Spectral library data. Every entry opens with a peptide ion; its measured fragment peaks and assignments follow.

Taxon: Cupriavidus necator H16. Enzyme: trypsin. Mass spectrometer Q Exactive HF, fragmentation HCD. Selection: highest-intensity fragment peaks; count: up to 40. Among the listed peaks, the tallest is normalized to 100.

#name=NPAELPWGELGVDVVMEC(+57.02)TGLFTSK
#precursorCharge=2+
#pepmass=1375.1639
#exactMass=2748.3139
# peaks
212.103,25 = b2; 265.129,9 = b3-H2O; 266.113,8 = b3-NH3; 283.140,15 = b3; 284.139,7 = PW internal; 298.139,15 = PAE internal
335.192,9 = y3; 384.187,7 = a4; 395.155,20 = b4-NH3; 411.223,12 = PAEL internal; 412.182,100 = b4; 470.203,12 = PWGE internal
482.260,12 = y4; 497.271,16 = a5; 508.239,28 = b5-NH3; 525.266,51 = b5; 583.287,10 = PWGEL internal; 652.367,10 = y6
739.376,8; 753.413,8 = y7; 854.403,8; 913.444,15 = y8; 994.460,7 = b9; 1042.487,14 = y9
1052.542,6; 1107.546,7 = b10; 1113.034,22 = y20^2; 1169.576,8 = y21^2; 1173.527,27 = y10; 1272.596,18 = y11
1371.665,15 = y12; 1486.691,25 = y13; 1585.761,7 = y14; 1642.782,31 = y15; 1755.866,18 = y16; 1884.909,6 = y17
1941.932,21 = y18; 2128.013,7 = y19; 2225.064,82 = y20; 2338.148,7 = y21
Certainty: very high